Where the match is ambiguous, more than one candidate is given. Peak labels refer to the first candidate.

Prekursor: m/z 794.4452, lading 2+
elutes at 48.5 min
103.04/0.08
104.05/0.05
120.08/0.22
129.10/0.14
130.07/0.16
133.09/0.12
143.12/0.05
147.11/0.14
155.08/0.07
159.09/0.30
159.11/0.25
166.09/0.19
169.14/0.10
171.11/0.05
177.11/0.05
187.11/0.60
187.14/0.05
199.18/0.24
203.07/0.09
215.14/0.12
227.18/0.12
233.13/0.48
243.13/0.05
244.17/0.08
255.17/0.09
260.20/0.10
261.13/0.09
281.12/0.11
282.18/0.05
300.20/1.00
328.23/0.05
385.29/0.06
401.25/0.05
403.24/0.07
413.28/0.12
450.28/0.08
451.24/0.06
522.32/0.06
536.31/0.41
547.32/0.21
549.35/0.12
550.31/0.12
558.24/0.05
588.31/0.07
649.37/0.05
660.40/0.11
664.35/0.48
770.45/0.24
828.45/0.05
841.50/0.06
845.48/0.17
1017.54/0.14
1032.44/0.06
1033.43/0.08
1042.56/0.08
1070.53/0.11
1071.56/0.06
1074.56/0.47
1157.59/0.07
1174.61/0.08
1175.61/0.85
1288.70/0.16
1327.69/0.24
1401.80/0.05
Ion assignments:
  147.11 y1
  260.20 y2
  547.32 y5
  660.40 y6
  845.48 y8
  1017.54 y10
  1074.56 y11
  1175.61 y12
  588.31 y12^2
  1288.70 y13
  187.11 b2
  300.20 b3
  413.28 b4
  129.10 y1-H2O
  770.45 y7-H2O
  828.45 y8-NH3
  1157.59 y12-H2O
  282.18 b3-H2O
  159.11 a2
  385.29 a4
  143.12 int LG-CO
  171.11 int LG
  199.18 int LI-CO
  215.14 int IT
  227.18 int LI
  328.23 int LIT
Leading candidate: SVLITGGN[Deamidated]GQLGTELK
Estimated confidence: very likely
Calculated mass: 1586.8516 Da
Precursor error: +15.3 ppm
Matched intensity: 54%
Species: Carnobacterium divergens
Observed mass: 1586.876 Da
Residues the ladder does not order: S1-V2, G7-N8, G9-Q10, G12-E14

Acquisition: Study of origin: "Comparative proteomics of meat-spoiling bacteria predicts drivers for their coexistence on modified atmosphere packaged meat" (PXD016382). Peptides were generated by digestion with trypsin. Fragmentation: HCD; instrument: Q Exactive HF-X.